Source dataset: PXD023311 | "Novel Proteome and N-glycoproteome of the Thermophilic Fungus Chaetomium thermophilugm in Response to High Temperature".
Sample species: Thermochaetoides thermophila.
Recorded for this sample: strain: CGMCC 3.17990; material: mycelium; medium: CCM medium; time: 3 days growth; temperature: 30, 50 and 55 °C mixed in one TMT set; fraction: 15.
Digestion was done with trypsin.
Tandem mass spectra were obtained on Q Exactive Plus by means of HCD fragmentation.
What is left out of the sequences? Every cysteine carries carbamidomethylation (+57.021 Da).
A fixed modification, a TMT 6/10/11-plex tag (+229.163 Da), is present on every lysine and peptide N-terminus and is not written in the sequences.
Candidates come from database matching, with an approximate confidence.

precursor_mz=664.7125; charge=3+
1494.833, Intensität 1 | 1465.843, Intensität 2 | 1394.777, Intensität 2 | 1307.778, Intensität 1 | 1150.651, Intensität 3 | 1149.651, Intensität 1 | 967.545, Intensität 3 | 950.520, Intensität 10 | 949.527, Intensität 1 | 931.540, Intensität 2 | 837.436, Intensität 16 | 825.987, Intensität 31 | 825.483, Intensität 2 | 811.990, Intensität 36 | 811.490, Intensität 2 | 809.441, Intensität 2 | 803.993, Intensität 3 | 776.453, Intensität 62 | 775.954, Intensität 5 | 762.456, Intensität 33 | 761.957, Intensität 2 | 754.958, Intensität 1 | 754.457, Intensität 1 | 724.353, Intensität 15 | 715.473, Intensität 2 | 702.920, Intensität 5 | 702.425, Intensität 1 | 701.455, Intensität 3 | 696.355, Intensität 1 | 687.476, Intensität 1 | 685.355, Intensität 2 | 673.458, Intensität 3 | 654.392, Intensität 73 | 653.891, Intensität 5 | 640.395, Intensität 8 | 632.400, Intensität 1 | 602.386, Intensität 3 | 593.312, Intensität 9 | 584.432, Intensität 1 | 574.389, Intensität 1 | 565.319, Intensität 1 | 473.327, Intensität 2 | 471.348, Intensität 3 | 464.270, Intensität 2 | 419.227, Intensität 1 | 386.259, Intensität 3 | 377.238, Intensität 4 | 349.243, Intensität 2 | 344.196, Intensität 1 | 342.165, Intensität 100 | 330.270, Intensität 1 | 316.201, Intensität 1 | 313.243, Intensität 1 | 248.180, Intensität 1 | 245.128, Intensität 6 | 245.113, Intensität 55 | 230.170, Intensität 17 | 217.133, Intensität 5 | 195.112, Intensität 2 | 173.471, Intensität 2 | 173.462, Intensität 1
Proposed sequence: FSEMLIKPFVPPE (prob. 99%)
Error: -2.5 ppm | Share of listed intensity explained: 76% | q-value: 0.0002 | Observed mass: 1991.116 Da
Annotation: internal-PP at 195.112; internal-PF-CO at 217.133; cleaved tag at 230.170; y2+ at 245.113; internal-PF at 245.128; y3+ at 342.165; internal-PFV at 344.196; a1+ at 349.243; b1+ at 377.238; b2+ at 464.270; internal-IK at 471.348; a3+ at 565.319; internal-LIK at 584.432; b3+ at 593.312; internal-KPF at 602.386; b7++ at 654.392; y6+ at 685.355; a4+ at 696.355; internal-KPFV at 701.455; b8++ at 702.920; internal-MLIK at 715.473; b4+ at 724.353; b9++ at 776.453; a5+ at 809.441; b10++ at 825.987; b5+ at 837.436; b6+ at 950.520; b7+ at 1307.778